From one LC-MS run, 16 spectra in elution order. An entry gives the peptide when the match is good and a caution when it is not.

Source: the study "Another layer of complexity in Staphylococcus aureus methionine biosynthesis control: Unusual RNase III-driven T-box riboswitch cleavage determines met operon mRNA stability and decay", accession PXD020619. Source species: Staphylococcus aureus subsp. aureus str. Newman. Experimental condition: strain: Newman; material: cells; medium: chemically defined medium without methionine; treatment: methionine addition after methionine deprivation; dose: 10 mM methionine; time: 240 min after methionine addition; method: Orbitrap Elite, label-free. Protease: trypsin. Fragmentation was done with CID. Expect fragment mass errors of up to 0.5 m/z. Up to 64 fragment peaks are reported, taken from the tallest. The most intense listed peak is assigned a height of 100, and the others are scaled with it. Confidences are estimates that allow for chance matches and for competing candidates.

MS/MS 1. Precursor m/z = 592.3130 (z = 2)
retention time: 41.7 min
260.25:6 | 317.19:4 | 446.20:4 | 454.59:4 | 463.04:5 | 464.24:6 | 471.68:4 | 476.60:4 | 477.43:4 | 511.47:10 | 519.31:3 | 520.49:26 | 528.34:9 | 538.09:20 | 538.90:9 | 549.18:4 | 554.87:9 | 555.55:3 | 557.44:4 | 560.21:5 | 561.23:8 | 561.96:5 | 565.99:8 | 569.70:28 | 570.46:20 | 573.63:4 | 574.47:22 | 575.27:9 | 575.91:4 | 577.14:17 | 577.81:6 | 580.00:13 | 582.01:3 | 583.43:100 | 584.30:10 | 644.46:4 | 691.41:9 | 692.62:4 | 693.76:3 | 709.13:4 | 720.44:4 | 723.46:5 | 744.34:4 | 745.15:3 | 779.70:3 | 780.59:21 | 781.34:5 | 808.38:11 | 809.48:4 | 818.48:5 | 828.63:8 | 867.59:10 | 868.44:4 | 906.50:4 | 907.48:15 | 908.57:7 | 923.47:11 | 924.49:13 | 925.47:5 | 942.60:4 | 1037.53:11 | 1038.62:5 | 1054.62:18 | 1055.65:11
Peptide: [Carbamidomethyl]-SPNHNLFGIK (70%)
Ion assignments:
260.25,y2 +IK
317.19,y3 +G
464.24,y4 +F
691.41,y6 +NL
828.63,y7 +H
942.60,y8 +N
520.49,y9²⁺ +P
720.44,b6
924.49,b8 +FG
1037.53,b9 +I
446.20,y4-H2O
906.50,b8-H2O
907.48,b8-NH3
583.43,parent-H2O²⁺
908.57,b8-NH3 13C
1038.62,b9 13C

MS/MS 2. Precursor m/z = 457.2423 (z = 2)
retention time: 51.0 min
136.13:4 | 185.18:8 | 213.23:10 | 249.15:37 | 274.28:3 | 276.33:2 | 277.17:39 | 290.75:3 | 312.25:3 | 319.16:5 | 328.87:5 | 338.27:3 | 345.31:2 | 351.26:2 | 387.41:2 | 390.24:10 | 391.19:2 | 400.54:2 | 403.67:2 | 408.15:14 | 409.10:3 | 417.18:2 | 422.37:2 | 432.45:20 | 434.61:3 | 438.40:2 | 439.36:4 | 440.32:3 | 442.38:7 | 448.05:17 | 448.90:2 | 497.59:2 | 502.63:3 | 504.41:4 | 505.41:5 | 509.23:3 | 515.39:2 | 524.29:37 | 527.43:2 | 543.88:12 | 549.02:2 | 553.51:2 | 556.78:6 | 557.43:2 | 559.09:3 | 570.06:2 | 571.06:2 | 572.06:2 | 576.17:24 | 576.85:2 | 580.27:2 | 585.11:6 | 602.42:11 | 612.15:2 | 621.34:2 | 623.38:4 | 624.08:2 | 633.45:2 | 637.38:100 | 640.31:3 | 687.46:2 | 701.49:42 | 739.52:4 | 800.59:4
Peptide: LYIN[Deamidated]AYR (99%)
Bond coverage: 5 of 6
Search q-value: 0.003
Order not fixed by the main ion series: L1-Y2
Ion assignments:
338.27,y2 +YR
524.29,y4 +N[Deamidated]A
637.38,y5 +I
277.17,b2 +LY
390.24,b3 +I
505.41,b4 +N[Deamidated]
576.17,b5 +A
739.52,b6 +Y
249.15,a2
448.05,parent-H2O²⁺
136.13,Imm-Y

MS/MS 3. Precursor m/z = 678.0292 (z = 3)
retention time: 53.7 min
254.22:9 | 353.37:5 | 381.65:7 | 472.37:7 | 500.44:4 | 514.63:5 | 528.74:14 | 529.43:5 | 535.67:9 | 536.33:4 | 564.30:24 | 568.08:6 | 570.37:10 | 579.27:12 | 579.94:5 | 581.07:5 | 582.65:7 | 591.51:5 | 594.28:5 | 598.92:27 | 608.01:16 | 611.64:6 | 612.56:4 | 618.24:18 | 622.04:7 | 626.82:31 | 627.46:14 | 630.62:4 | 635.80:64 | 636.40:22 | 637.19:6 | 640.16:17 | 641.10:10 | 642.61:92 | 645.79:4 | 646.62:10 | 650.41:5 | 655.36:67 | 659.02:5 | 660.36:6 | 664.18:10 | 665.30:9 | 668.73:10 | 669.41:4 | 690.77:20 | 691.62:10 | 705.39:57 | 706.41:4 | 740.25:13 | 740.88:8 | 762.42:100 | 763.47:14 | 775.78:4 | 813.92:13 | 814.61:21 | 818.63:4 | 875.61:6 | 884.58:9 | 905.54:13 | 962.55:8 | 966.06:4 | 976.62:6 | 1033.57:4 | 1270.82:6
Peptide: unknown

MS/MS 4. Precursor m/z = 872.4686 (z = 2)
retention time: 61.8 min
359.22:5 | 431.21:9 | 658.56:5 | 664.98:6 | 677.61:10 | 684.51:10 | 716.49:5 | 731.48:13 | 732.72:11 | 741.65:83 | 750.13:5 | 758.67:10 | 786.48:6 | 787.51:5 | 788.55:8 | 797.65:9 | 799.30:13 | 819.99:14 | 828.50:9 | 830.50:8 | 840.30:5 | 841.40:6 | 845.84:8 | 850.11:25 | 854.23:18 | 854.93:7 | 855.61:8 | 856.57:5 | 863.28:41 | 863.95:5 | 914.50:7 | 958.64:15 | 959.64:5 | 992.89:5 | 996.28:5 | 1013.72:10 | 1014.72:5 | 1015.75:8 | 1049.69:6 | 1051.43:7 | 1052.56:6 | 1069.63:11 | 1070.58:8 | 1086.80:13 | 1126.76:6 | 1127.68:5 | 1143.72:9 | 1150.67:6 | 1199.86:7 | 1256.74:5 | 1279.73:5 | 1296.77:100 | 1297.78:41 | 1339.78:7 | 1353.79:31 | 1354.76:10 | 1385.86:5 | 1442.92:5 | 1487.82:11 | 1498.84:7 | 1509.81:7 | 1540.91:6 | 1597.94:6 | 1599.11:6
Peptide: FDK[Carbamidomethyl]PIQQVNEELVK (55%) or [Carbamidomethyl]-FDKPIQQVNEELVK (10%)
These differ only in where the modification sits.
Ion assignments (top candidate):
359.22,y3 +LVK
731.48,y6 +NEE
830.50,y7 +V
958.64,y8 +Q
1086.80,y9 +Q
1199.86,y10 +I
1296.77,y11 +P
741.65,y12²⁺ +K[Carbamidomethyl]
799.30,y13²⁺ +D
658.56,b5
786.48,b6 +Q
914.50,b7 +Q
1013.72,b8 +V
1127.68,b9 +N
1256.74,b10 +E
1385.86,b11 +E
1498.84,b12 +L
1597.94,b13 +V
1069.63,y9-NH3
1279.73,y11-NH3
431.21,b3-NH3
863.28,parent-H2O²⁺
959.64,y8 13C
1014.72,b8 13C
1070.58,y9-NH3 13C
1297.78,y11 13C
1599.11,b13 13C

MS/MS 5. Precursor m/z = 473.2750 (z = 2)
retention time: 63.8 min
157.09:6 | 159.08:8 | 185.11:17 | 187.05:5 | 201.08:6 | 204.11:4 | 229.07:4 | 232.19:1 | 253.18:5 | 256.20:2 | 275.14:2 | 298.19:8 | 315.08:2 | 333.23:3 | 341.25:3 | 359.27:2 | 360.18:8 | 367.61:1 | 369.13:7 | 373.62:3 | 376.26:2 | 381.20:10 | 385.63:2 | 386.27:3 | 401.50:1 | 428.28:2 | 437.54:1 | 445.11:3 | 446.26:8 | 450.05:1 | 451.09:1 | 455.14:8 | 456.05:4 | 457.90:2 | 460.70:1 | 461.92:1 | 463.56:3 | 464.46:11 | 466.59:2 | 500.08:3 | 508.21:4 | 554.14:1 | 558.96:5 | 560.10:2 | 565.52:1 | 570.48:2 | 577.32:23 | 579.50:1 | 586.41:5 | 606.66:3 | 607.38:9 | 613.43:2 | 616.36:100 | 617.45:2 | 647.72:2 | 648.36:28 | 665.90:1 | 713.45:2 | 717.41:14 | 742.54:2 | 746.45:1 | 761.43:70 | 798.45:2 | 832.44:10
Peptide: none found

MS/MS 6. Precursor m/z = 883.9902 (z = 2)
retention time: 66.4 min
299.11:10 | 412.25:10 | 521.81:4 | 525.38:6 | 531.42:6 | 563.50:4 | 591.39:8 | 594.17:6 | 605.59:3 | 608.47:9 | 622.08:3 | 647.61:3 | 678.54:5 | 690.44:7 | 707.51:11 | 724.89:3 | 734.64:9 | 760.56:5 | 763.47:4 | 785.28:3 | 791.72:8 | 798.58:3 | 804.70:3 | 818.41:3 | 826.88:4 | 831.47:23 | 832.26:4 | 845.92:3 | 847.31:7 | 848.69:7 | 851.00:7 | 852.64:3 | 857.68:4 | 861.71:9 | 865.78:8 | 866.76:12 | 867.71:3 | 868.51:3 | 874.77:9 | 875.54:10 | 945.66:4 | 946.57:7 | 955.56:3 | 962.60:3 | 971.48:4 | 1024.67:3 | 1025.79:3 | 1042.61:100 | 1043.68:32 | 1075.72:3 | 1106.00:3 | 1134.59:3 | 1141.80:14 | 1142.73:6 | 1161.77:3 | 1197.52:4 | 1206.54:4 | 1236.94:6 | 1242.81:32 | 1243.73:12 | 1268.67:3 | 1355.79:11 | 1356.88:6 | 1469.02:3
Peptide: [Carbamidomethyl]-GALLITVPGKNDEVQR (85%)
Bond coverage: 9 of 15
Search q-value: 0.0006
Order not fixed by the main ion series: G1-A2, G9-K10, N11-D12, E13-R16
Ion assignments:
531.42,y4
760.56,y6 +ND
945.66,y8 +GK
1042.61,y9 +P
521.81,y9²⁺
1141.80,y10 +V
1242.81,y11 +T
622.08,y11²⁺
1355.79,y12 +I
678.54,y12²⁺
1469.02,y13 +L
791.72,y14²⁺ +L
299.11,b3 +[Carbamidomethyl]-GAL
412.25,b4 +L
525.38,b5 +I
1236.94,b12
1024.67,y9-H2O
608.47,b6-H2O
707.51,b7-H2O
804.70,b8-H2O
861.71,b9-H2O
874.77,parent-H2O²⁺
1043.68,y9 13C
1142.73,y10 13C
1243.73,y11 13C
1356.88,y12 13C

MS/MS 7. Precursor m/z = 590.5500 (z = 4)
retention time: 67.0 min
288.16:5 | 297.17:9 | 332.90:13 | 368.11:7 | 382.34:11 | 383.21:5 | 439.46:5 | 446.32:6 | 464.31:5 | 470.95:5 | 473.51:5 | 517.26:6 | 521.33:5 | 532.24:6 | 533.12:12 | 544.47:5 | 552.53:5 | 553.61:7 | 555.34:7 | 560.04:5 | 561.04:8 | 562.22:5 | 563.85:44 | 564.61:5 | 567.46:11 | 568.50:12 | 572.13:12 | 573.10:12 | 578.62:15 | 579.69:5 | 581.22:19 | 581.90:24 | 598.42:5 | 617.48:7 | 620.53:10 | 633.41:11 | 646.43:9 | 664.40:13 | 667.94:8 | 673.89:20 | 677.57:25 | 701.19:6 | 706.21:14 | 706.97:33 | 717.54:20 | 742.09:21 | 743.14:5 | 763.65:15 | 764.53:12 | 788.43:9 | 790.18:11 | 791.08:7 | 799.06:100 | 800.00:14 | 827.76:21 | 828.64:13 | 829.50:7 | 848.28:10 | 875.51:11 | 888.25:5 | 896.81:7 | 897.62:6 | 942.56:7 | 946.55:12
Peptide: LKVPEPVNQN[Deamidated]IYEMNREER (60%) or LKVPEPVNQ[Deamidated]NIYEMNREER (25%) or LKVPEPVN[Deamidated]QNIYEMNREER (10%)
These differ only in where the modification sits.
Ion assignments (top candidate):
563.85,y8²⁺
620.53,y9²⁺ +I
742.09,y11²⁺ +QN[Deamidated]
799.06,y12²⁺ +N
533.12,y12³⁺
848.28,y13²⁺ +V
673.89,y16³⁺ +PEP
706.97,y17³⁺ +V
567.46,b5
664.40,b6 +P
332.90,b6²⁺
382.34,b7²⁺ +V
561.04,b10²⁺ +NQN[Deamidated]
617.48,b11²⁺ +I
646.43,b6-H2O
763.65,b13²⁺ or b7

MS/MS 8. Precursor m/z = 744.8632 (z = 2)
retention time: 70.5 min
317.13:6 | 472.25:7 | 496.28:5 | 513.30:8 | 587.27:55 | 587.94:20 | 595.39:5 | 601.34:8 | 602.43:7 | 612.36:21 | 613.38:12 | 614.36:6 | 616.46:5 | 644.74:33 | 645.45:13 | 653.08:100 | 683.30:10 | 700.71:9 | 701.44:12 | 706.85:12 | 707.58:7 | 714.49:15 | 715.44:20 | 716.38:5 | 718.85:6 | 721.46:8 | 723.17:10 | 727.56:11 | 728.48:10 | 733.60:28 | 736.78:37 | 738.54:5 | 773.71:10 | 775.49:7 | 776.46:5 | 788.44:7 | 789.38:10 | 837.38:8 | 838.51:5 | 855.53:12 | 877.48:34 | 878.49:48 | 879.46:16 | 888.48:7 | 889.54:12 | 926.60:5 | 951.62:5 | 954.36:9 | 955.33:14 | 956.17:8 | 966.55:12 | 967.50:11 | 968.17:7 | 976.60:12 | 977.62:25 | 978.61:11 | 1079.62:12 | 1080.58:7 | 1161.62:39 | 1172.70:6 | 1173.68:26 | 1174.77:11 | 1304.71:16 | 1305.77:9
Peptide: SNDPVVYLEH[Carbamidomethyl]MK (50%) or SNDPVVYLEHM[Carbamidomethyl]K (20%)
These differ only in where the modification sits.
Ion assignments (top candidate):
472.25,y3 +H[Carbamidomethyl]MK
601.34,y4 +E
714.49,y5 +L
877.48,y6 +Y
976.60,y7 +V
1172.70,y9 +PV
587.27,y9²⁺
644.74,y10²⁺ +D
701.44,y11²⁺ +N
317.13,b3 +SND
513.30,b5 +PV
612.36,b6 +V
775.49,b7 +Y
888.48,b8 +L
496.28,b5-NH3
595.39,b6-NH3
736.78,parent-NH3²⁺

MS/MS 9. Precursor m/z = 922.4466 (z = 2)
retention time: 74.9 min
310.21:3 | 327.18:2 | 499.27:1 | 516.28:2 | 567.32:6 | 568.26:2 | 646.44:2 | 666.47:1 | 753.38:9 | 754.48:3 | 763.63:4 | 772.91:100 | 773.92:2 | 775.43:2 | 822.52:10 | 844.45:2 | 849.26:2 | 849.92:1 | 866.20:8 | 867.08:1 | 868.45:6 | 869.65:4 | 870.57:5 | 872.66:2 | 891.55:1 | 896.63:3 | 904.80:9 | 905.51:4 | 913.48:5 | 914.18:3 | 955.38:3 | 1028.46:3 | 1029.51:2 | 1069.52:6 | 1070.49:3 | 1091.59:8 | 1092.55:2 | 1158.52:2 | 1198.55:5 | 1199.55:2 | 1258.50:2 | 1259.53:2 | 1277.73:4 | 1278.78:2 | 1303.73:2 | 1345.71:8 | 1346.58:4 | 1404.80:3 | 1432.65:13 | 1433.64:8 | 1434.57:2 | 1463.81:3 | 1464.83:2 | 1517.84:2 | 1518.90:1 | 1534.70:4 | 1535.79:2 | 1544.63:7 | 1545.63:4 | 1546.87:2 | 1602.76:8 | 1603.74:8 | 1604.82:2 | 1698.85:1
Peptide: LKGISFENSN[Deamidated]GEWAYK (98%)
Bond coverage: 12 of 15
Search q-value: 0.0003
Order not fixed by the main ion series: L1-K2, G11-E12, Y15-K16
Ion assignments:
310.21,y2 +YK
567.32,y4 +WA
753.38,y6 +GE
868.45,y7 +N[Deamidated]
955.38,y8 +S
1069.52,y9 +N
1198.55,y10 +E
1345.71,y11 +F
1432.65,y12 +S
772.91,y13²⁺ +I
1602.76,y14 +G
646.44,b6
775.43,b7 +E
1091.59,b10 +NSN[Deamidated]
1277.73,b12 +GE
1463.81,b13 +W
1534.70,b14 +A
1259.53,b12-H2O
1517.84,b14-NH3
913.48,parent-H2O²⁺
568.26,y4 13C
754.48,y6 13C
869.65,y7 13C
1070.49,y9 13C
1092.55,b10 13C
1199.55,y10 13C
1278.78,b12 13C
1346.58,y11 13C
1433.64,y12 13C
1464.83,b13 13C
1518.90,b14-NH3 13C
1535.79,b14 13C
1603.74,y14 13C

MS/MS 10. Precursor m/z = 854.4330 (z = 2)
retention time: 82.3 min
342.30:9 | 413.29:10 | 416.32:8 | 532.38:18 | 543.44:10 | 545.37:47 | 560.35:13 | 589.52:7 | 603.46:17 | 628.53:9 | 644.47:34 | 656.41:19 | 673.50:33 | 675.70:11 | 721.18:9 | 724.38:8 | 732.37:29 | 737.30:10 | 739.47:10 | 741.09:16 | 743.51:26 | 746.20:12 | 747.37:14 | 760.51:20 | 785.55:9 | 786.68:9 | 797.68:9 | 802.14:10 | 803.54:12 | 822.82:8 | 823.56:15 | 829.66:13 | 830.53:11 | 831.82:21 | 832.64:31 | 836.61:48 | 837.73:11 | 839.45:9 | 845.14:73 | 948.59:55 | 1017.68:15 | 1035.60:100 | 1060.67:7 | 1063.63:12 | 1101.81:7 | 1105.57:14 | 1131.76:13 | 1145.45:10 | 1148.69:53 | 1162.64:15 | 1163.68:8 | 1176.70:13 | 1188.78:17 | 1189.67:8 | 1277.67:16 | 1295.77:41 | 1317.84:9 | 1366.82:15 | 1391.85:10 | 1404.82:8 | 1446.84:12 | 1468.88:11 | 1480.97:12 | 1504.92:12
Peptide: none found

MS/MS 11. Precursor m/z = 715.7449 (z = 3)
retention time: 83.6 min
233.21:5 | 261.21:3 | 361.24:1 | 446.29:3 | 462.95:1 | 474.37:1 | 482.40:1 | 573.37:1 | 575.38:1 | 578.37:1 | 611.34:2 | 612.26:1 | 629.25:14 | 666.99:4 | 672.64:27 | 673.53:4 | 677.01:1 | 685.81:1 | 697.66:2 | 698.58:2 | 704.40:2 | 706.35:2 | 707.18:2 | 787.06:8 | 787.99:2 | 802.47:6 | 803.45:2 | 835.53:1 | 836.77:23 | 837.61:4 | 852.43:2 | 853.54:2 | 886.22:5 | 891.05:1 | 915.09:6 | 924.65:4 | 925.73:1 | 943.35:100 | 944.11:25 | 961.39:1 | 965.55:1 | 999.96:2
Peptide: FIGGVVNDPH[Carbamidomethyl]KPVVAILGGAK (20%) or FIGGVVNDPHK[Carbamidomethyl]PVVAILGGAK (15%)
These differ only in where the modification sits.
Ion assignments (top candidate):
924.65,y10
672.64,y13²⁺ +PH[Carbamidomethyl]K
787.06,y15²⁺ +ND
836.77,y16²⁺ +V
886.22,y17²⁺ +V
943.35,y19²⁺ +GG
261.21,b2 +FI
802.47,b8
233.21,a2
446.29,a5
629.25,y7 or y19³⁺
803.45,b8 13C
925.73,y10 13C

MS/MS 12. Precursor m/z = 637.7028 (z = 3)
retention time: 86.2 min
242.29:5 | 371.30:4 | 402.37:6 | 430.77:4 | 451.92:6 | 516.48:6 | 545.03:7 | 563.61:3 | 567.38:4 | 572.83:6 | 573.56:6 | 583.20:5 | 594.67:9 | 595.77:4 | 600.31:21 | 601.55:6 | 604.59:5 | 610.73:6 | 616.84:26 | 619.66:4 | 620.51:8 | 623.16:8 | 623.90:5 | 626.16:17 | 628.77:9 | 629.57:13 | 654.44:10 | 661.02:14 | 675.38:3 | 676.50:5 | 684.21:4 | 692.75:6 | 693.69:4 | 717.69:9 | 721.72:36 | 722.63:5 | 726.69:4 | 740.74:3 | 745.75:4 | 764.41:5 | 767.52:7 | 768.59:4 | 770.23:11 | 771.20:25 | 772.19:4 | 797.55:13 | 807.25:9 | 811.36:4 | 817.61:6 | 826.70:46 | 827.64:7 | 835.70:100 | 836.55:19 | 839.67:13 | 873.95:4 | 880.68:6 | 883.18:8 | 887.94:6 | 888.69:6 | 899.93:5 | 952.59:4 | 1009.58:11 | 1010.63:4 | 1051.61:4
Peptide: unassigned

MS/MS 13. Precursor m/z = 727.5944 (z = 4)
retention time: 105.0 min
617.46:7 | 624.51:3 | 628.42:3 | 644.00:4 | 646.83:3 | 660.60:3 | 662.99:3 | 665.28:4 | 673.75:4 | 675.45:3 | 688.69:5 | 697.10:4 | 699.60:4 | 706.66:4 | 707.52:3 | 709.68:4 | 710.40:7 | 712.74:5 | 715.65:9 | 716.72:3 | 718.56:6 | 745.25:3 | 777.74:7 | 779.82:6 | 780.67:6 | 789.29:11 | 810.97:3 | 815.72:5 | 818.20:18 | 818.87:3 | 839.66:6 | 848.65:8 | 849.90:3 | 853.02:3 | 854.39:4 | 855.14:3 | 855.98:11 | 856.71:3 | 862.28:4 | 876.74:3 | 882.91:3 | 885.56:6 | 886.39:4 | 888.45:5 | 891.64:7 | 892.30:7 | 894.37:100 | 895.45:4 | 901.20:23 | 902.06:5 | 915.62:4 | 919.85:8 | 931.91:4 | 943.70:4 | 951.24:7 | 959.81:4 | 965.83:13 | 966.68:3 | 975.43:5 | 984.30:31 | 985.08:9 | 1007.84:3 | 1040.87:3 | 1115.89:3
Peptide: YAEVDVESIDN[Deamidated]LANLRDVC[Carbamidomethyl]MSEHVK (45%) or YAEVDVESIDNLAN[Deamidated]LRDVC[Carbamidomethyl]MSEHVK (25%)
These differ only in where the modification sits.
Ion assignments (top candidate):
894.37,y15²⁺

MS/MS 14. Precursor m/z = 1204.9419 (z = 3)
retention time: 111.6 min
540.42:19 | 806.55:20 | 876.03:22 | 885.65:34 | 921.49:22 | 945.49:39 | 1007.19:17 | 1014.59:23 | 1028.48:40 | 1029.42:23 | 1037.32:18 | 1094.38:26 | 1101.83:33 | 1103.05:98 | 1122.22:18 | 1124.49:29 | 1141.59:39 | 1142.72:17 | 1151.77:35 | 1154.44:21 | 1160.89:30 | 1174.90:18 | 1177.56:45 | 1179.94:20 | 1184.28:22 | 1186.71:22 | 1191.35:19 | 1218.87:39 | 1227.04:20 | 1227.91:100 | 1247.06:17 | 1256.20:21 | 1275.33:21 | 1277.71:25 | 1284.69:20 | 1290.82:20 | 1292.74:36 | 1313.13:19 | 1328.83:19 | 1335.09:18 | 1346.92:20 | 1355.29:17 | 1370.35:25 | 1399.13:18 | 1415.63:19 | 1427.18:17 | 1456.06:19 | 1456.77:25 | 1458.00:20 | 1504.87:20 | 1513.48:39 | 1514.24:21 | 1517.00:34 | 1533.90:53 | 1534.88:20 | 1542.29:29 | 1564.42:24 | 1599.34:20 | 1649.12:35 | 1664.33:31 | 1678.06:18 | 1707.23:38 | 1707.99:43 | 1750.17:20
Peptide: [Carbamidomethyl]-AASSLTGDNATIPNHKDITDQLDYEGELGIVIGK (50%)
Ion assignments:
885.65,y9
1014.59,y10 +E
1177.56,y11 +Y
1292.74,y12 +D
1533.90,y14 +QL
1122.22,y20²⁺
1227.91,y22²⁺ +PN
1335.09,y24²⁺ +TI
1370.35,y25²⁺ +A
1427.18,y26²⁺ +N
1513.48,y28²⁺ +GD
1664.33,y31²⁺ +SLT
1707.23,y32²⁺ +S
945.49,b10
876.03,b17²⁺
1218.87,b23²⁺
1599.34,b30²⁺
1649.12,b31²⁺ +V
1275.33,y23-H2O²⁺
1028.48,b11-H2O
1141.59,b12-H2O
1029.42,b11-H2O 13C
1142.72,b12-H2O 13C
1534.88,y14 13C

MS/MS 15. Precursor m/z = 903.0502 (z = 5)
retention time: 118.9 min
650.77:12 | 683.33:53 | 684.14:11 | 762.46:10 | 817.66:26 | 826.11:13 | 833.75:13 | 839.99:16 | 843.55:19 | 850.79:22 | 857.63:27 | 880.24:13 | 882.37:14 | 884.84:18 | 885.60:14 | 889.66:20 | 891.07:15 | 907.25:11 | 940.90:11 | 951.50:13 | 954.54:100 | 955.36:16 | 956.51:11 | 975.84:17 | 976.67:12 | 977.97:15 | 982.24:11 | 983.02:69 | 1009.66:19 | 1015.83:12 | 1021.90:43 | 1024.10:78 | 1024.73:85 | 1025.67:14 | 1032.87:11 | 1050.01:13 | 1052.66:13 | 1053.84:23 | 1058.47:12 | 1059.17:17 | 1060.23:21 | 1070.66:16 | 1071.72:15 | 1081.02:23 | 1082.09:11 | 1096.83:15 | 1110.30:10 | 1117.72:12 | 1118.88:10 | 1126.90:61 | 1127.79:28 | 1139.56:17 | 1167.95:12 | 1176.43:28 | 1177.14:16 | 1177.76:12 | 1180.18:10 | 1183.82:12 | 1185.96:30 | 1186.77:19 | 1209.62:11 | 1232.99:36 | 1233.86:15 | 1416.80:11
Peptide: DLAEGVN[Deamidated]GKAPEAYPHPIYNNVLPHIDVFLENGYTKEEQK as its M+1 isotope (60%) or DLAEGVNGKAPEAYPHPIYNNVLPHIDVFLEN[Deamidated]GYTKEEQK as its M+1 isotope (20%)
Ion assignments (top candidate):
762.46,y6
1024.10,y17²⁺
954.54,y24³⁺
1416.80,b14
826.11,b16²⁺ +PH
1126.90,b21²⁺
1232.99,b23²⁺ +VL
683.33,b7-NH3
684.14,b7-NH3 13C

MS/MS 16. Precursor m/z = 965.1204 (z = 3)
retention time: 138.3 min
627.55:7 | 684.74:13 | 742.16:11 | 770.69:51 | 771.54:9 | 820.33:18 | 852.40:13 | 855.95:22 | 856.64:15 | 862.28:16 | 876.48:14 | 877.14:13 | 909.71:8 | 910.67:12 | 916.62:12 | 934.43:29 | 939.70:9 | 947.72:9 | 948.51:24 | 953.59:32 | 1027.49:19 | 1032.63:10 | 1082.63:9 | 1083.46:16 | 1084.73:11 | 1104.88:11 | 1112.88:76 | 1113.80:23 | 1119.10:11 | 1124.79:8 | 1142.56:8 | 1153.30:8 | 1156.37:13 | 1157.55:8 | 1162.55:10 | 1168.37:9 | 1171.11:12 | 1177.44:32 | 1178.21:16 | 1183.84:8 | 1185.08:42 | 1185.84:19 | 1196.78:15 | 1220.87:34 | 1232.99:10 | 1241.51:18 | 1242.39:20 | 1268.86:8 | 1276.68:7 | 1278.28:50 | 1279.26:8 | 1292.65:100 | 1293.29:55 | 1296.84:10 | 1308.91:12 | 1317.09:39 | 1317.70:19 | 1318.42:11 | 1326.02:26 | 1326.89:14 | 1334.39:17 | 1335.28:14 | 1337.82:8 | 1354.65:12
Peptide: FYTEEGNWDLVGNN[Deamidated]TPVFFFRDPK (50%) or FYTEEGNWDLVGN[Deamidated]NTPVFFFRDPK (30%)
These differ only in where the modification sits.
Ion assignments (top candidate):
627.55,y10²⁺
770.69,y13²⁺ +GNN[Deamidated]
876.48,y15²⁺ +LV
1112.88,y19²⁺
1177.44,y20²⁺ +E
1241.51,y21²⁺ +E
1027.49,b8
1142.56,b9 +D
1354.65,b11 +LV
742.16,y12²⁺ or y19³⁺